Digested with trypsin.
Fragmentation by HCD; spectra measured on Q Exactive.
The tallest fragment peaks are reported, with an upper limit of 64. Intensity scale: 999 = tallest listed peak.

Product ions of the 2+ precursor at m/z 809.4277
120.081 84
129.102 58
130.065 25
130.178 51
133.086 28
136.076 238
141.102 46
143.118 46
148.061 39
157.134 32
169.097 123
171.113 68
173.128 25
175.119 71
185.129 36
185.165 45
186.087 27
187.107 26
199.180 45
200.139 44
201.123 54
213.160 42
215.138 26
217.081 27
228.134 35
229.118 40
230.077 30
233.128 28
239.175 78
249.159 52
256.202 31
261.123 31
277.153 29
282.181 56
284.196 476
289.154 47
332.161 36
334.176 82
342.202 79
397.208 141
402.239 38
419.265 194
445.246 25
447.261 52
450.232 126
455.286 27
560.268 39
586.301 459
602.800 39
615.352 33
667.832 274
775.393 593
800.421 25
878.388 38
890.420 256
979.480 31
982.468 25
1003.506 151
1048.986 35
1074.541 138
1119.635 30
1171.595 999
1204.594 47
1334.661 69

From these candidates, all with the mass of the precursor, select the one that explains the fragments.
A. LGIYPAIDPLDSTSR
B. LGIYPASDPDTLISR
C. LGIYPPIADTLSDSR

LGIYPAIDPLDSTSR (A). Count the b and y ions that match: 14 for A, 11 for B and 9 for C.

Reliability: 99%
Peak identities: y11 at 1171.595, y7 at 775.393, b3 at 284.196, y11^2 at 586.301, y12^2 at 667.832, y8 at 890.420, immonium Y at 136.076, a4 at 419.265, y9 at 1003.506, internal-PAID at 397.208, y10 at 1074.541, y4 at 450.232, internal-PA at 169.097, internal-GIY at 334.176, y1 at 175.119, y12 at 1334.661, b2 at 171.113, internal-PAI at 282.181, internal-ID-28 at 201.123, b4 at 447.261, internal-IY-28 at 249.159, a2 at 143.118, internal-PA-28 at 141.102, internal-ID at 229.118, internal-YPA at 332.161, internal-AI at 185.129, b6 at 615.352, internal-AI-28 at 157.134, internal-YP at 261.123, a3 at 256.202, internal-IY at 277.153, internal-YP-28 at 233.128, p-18^2 at 800.421, internal-IYPA at 445.246